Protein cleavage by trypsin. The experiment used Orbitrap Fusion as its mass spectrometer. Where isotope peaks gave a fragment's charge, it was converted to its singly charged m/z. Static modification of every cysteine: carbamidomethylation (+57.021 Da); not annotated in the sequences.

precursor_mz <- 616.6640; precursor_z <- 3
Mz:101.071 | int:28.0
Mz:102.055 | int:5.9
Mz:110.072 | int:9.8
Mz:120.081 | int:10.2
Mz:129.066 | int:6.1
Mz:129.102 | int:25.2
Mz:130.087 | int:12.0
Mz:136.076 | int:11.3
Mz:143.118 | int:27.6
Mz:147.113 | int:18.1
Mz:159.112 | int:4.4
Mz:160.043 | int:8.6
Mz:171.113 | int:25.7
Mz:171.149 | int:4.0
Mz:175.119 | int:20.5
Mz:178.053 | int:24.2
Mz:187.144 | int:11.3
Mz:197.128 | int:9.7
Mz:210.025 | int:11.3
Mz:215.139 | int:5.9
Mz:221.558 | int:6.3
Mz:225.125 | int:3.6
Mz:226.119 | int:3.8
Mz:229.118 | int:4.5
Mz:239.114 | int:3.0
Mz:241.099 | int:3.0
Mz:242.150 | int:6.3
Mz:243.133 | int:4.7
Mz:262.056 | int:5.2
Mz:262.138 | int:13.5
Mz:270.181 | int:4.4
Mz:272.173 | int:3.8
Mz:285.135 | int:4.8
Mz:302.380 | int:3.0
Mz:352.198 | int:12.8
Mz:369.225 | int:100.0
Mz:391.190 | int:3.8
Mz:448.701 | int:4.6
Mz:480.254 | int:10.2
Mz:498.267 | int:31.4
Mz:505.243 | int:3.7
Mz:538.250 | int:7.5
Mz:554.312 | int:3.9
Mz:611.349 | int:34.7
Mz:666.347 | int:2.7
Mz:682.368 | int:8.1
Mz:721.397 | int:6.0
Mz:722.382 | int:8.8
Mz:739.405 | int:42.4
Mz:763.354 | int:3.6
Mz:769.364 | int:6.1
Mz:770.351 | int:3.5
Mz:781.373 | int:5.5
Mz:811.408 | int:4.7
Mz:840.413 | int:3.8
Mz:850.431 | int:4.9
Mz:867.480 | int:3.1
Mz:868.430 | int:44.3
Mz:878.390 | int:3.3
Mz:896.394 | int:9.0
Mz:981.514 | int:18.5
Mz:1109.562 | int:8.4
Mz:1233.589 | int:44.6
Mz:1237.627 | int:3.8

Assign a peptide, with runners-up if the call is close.
#1 VAVFHQGEIQQIEPPR (99%)

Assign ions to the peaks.
| m/z | ion |
|---|---|
| 101.071 | imm Q |
| 102.055 | imm E |
| 110.072 | imm H |
| 120.081 | imm F |
| 143.118 | a2 |
| 171.113 | b2 |
| 175.119 | y1 |
| 215.139 | int EI-CO |
| 225.125 | int EI-H2O |
| 242.150 | int IQ |
| 243.133 | int EI |
| 270.181 | b3 |
| 272.173 | y2 |
| 285.135 | int FH |
| 352.198 | y3-NH3 |
| 369.225 | y3 |
| 480.254 | y4-H2O |
| 498.267 | y4 |
| 554.312 | b5 |
| 611.349 | y5 |
| 682.368 | b6 |
| 721.397 | y6-H2O |
| 722.382 | y6-NH3 |
| 739.405 | y6 |
| 850.431 | b8-H2O |
| 868.430 | b8 |
| 981.514 | b9 |
| 1109.562 | b10 |
| 1237.627 | b11 |

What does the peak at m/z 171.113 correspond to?
m/z: 171.113 | Ion: b2 | Description: the first 2 residues (VA), charge 1+

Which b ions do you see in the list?
b2, b3, b5, b6, b8, b9, b10 and b11.

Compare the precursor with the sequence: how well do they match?
Compared with the calculated m/z (616.6636), the error amounts to +0.6 ppm.